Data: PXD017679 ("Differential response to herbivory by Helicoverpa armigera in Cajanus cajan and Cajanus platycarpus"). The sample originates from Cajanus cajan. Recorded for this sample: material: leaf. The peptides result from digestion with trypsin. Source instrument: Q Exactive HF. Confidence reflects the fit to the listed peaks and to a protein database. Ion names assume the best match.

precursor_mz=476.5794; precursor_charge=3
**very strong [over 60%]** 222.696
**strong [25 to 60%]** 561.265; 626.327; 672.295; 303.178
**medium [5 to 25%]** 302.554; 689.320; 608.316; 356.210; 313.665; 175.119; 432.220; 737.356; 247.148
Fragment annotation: y1+ at 175.119 | b4-H2O++ at 247.148 | y2+ at 303.178 | b5++ at 313.665 | y3+ at 432.220 | y4+ at 561.265 | b5-H2O+ at 608.316 | b5+ at 626.327 | y5-NH3+ at 672.295 | y5+ at 689.320
Candidate peptides:
* RPKEDLQEEQR	99%
Theoretical neutral mass: 1426.7165 Da
Explained intensity: 62%
Bonds covered: 6 of 10
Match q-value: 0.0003
Source protein: Methyltransferase (KK1_032605, A0A151RTJ3)
Organism: Cajanus cajan
Neutral mass: 1426.716 Da